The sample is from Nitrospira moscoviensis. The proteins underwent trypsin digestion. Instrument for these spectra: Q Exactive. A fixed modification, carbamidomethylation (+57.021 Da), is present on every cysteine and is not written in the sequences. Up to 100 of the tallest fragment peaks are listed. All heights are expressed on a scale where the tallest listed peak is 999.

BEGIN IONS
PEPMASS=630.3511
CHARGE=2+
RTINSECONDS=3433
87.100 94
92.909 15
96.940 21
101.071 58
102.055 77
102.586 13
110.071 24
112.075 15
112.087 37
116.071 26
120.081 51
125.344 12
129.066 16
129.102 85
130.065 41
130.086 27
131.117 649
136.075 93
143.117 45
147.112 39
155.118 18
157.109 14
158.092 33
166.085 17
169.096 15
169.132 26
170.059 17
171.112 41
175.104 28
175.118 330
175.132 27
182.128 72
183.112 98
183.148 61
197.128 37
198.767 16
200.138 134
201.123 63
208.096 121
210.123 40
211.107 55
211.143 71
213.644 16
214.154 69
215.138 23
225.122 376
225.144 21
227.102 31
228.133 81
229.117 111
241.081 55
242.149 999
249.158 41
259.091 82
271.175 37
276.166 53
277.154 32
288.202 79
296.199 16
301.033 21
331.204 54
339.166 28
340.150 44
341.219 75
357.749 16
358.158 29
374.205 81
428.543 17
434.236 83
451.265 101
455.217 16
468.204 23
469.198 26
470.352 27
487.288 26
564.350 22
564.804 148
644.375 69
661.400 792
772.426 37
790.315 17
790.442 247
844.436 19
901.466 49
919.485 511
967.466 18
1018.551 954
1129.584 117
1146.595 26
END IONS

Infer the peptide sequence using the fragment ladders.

Precursor m/z 630.3511 at 2+ works out to 1258.688 Da neutral mass.

Reading the y ions from the C-terminus, with water plus a proton (19.018) as the start:
y1 175.118: +156.100 = R
y2 288.202: +113.084 = L/I
y3 451.265: +163.063 = Y
y4 564.350: +113.085 = L/I
y5 661.400: +97.050 = P
y6 790.442: +129.042 = E
y7 919.485: +129.043 = E
y8 1018.551: +99.066 = V
Last y ion to whole peptide (MH+): 241.14 = a gap consistent with L/I + Q

With a proton (1.007) as the starting point, the b ladder from the N-terminus reads:
b2 242.149: +241.142 = a gap consistent with L/I + Q
b3 341.219: +99.070 = V

That gives <gap 241.142>VEEPLYLR; these steps do not settle the rest. Any L could be I.

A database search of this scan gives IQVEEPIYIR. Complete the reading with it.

The gap of 241.142 is IQ, calculated 241.143.
The whole peptide comes to 1258.692 Da, against 1258.688 measured.

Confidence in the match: confident, 99%
Assignments: [(101.071, "imm(Q)"), (102.055, "imm(E)"), (112.087, "imm(R-NH3)"), (136.075, "imm(Y)"), (157.109, "y1-H2O"), (158.092, "y1-NH3"), (175.118, "y1"), (183.148, "int(PI-CO)"), (200.138, "int(QV-CO)"), (201.123, "int(VE-CO)"), (211.107, "int(VE-H2O)"), (211.143, "int(PI)"), (214.154, "a2"), (225.122, "b2-NH3"), (227.102, "int(EP)"), (228.133, "int(QV)"), (229.117, "int(VE)"), (241.081, "int(EE-H2O)"), (242.149, "b2"), (249.158, "int(IY-CO)"), (259.091, "int(EE)"), (271.175, "y2-NH3"), (277.154, "int(IY)"), (288.202, "y2"), (331.204, "y5²⁺"), (340.150, "int(VEE-H2O)"), (341.219, "b3"), (358.158, "int(VEE)"), (374.205, "int(PIY)"), (434.236, "y3-NH3"), (451.265, "y3"), (487.288, "int(PIYI)"), (564.350, "y4"), (564.804, "y9-H2O²⁺"), (644.375, "y5-NH3"), (661.400, "y5"), (772.426, "y6-H2O"), (790.442, "y6"), (901.466, "y7-H2O"), (919.485, "y7"), (1018.551, "y8"), (1129.584, "y9-NH3")]